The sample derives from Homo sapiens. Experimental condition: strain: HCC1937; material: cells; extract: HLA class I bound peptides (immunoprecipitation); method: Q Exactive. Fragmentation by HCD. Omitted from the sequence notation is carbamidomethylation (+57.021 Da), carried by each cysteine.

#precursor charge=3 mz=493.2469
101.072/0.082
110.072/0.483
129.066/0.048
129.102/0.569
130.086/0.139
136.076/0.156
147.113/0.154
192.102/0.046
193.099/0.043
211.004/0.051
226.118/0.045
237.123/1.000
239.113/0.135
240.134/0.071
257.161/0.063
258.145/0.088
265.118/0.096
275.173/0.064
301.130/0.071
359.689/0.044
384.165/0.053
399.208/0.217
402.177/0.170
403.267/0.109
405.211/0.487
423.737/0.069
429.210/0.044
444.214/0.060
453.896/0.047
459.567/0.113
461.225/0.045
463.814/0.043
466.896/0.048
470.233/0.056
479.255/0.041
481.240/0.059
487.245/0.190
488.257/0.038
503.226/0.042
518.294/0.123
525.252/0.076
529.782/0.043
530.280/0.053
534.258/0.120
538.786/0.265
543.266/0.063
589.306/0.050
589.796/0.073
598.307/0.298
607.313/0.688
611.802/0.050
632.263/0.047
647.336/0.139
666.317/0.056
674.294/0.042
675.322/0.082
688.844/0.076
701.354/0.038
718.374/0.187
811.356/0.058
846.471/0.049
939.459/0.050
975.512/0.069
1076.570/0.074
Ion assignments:
| m/z | ion |
|---|---|
| 147.113 | y1 +K |
| 275.173 | y2 +Q |
| 403.267 | y3 +K |
| 518.294 | y4 +D |
| 647.336 | y5 +E |
| 718.374 | y6 +A |
| 359.689 | y6++ |
| 846.471 | y7 +K |
| 423.737 | y7++ |
| 975.512 | y8 +E |
| 488.257 | y8++ |
| 1076.570 | y9 +T |
| 538.786 | y9++ |
| 607.313 | y10++ +H |
| 405.211 | y10+++ |
| 688.844 | y11++ +Y |
| 459.567 | y11+++ |
| 265.118 | b2 +TY |
| 402.177 | b3 +H |
| 503.226 | b4 +T |
| 632.263 | b5 +E |
| 666.317 | b11++ |
| 129.102 | y1-H2O |
| 130.086 | y1-NH3 |
| 257.161 | y2-H2O |
| 258.145 | y2-NH3 |
| 701.354 | y6-NH3 |
| 479.255 | y8-H2O++ |
| 529.782 | y9-H2O++ |
| 598.307 | y10-H2O++ |
| 384.165 | b3-H2O |
| 237.123 | a2 |
| 487.245 | precursor-H2O+++ |
| 239.113 | int(HT) |
| 301.130 | int(YH) |
| 101.072 | imm. Q |
| 110.072 | imm. H |
| 136.076 | imm. Y |
| 530.280 | y9-H2O++ M+1 |
Best match: TYHTEKAEDKQK - firm
Mods: none | Chemical formula: C63H100N18O23 | Monoisotopic mass: 1476.7209 Da | Protein's organism: Homo sapiens | Order not fixed by the main ion series: none